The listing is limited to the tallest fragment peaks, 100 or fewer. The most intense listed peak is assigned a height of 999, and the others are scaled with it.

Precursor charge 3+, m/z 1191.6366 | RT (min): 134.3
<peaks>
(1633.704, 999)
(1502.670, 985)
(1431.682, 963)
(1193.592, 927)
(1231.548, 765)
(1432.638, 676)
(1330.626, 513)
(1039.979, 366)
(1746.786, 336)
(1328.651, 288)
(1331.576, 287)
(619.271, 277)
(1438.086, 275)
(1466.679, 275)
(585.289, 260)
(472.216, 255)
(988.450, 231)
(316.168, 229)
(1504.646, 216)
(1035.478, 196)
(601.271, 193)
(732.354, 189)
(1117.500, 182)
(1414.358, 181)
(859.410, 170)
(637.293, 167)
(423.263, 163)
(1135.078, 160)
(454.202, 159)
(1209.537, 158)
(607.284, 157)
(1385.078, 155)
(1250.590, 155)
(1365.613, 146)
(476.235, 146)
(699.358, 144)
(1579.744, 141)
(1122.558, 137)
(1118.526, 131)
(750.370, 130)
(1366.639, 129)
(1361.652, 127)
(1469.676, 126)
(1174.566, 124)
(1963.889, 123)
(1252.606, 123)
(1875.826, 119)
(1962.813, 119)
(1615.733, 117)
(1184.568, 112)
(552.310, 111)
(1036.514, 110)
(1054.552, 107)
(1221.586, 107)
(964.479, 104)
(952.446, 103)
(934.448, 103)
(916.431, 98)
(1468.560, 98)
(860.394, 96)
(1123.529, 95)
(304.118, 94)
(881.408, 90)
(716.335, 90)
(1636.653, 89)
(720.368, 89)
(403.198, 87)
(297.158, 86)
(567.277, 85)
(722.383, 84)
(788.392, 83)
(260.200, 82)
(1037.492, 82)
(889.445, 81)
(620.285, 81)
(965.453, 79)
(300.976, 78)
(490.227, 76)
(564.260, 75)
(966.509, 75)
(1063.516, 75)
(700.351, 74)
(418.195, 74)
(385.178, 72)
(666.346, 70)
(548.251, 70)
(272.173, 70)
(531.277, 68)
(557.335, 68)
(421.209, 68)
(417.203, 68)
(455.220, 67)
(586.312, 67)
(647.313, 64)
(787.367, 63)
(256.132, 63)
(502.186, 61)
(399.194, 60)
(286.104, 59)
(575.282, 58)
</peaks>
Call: LKPAFIKPYGTVTAANSSFLTDGASAMLIMAEEK, 90%
Molecular formula: C161H258N38O49S2 | Calculated monoisotopic mass: 3571.8306 Da | Precursor error: +16.0 ppm | Explained intensity: 16% | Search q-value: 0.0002 | Source protein: Trifunctional enzyme subunit beta, mitochondrial (HADHB, P55084) | Organism: Homo sapiens | Observed mass: 3571.888 Da | Order not fixed by the main ion series: L1-F5, I6-F19, S25-A26, M27-L28, A31-K34
Annotated peaks:
  476.24 y4
  557.34 b5
  607.28 y5
  720.37 y6
  964.48 y8
  1122.56 y10
  1193.59 y11
  1250.59 y12
  1330.63 y26-H2O++
  1365.61 y13
  1466.68 y14
  1579.74 y15

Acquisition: Sample: Homo sapiens. Sample details: strain: HK-2; material: cells. The protease here was trypsin. Setup: Q Exactive, HCD.